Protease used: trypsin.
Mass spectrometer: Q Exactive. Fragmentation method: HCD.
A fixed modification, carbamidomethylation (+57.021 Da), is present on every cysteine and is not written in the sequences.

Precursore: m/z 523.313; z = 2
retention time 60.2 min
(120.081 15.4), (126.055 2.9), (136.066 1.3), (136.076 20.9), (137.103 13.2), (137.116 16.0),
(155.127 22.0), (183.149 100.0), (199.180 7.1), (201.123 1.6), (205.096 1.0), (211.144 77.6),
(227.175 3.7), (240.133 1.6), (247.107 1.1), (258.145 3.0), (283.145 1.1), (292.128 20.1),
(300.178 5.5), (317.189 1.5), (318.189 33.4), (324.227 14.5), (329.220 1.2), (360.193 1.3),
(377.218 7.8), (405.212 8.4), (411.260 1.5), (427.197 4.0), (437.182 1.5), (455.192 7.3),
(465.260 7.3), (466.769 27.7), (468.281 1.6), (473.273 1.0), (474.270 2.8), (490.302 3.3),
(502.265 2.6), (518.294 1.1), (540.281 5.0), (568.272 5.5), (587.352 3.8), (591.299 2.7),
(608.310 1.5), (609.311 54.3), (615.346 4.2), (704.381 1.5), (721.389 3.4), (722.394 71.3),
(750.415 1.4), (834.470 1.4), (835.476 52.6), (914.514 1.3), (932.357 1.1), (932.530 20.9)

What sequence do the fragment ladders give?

Precursor m/z 523.313 at 2+ works out to 1044.611 Da neutral mass.

y series | from C-terminus | start H2O + H+ (19.018):
y1 155.127: +136.109 = K(+8.01)
y2 318.189: +163.062 = Y
y3 465.260: +147.071 = F
y5 609.311: +144.051 = a gap, perhaps G + S
y6 722.394: +113.083 = L/I
y7 835.476: +113.082 = L/I
y8 932.530: +97.054 = P
Mass difference, last y ion to MH+: 113.09 = L/I

The b series goes from the N-terminus, and its starting value is a proton (1.007):
b2 211.144: +210.137 = a gap, perhaps L/I + P
b3 324.227: +113.083 = L/I

Putting the steps together: LPLL[144.051]FYK[Label:13C(6)15N(2)]. This is not a full sequence. L stands for leucine or isoleucine, which have the same mass.

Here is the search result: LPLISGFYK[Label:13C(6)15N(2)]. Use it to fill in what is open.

Gap 144.051 -> SG (144.053)
The whole peptide comes to 1044.610 Da, against 1044.611 measured.

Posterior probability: 99%
Fragment annotation: 120.081 (imm. F) | 136.076 (imm. Y) | 137.116 (y1-18) | 155.127 (y1) | 183.149 (a2) | 199.180 (int(LI-28)) | 201.123 (int(IS)) | 205.096 (int(GF)) | 211.144 (b2) | 227.175 (int(LI)) | 240.133 (int(ISG-18)) | 258.145 (int(ISG)) | 292.128 (int(SGF)) | 300.178 (y2-18) | 318.189 (y2) | 324.227 (b3) | 405.212 (int(ISGF)) | 411.260 (int(PLIS)) | 455.192 (int(SGFY)) | 465.260 (y3) | 466.769 (y8^2) | 468.281 (int(PLISG)) | 591.299 (y5-18) | 609.311 (y5) | 615.346 (int(PLISGF)) | 704.381 (y6-18) | 722.394 (y6) | 835.476 (y7) | 914.514 (y8-18) | 932.530 (y8)